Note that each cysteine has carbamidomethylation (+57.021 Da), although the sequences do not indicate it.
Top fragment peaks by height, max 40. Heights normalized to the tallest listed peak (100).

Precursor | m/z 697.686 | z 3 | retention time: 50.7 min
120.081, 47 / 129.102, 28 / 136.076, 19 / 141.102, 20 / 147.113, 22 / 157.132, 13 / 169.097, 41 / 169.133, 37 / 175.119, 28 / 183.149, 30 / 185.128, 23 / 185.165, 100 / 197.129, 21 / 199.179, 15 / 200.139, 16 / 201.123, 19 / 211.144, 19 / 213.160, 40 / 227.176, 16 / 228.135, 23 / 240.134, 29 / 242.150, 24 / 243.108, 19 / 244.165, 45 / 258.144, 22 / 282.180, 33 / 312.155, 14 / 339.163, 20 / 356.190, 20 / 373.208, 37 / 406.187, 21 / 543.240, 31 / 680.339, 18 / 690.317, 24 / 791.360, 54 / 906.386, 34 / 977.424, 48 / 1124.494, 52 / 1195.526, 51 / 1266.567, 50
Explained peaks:
mz,ion
175.119,y1 +R
406.187,y3 +CA
543.240,y4 +H
690.317,y5 +F
791.360,y6 +T
906.386,y7 +D
977.424,y8 +A
1124.494,y9 +F
1195.526,y10 +A
1266.567,y11 +A
213.160,b2 +VL
185.165,a2
157.132,int LA-CO
185.128,int LA
200.139,int NL-CO
201.123,int SL
228.135,int NL
240.134,int LGS-H2O
242.150,int LQ
243.108,int QN
258.144,int LGS
356.190,int LQN
120.081,F immonium
Call: VLGSLQNLAAFADTFHCAR, probability 99%
Formula: C92H143N27O27S; Theoretical neutral mass: 2090.0367 Da; Explained intensity: 64%; Cleavages seen: 11 of 18

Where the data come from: Frag. method: HCD. Material: synthetic peptides.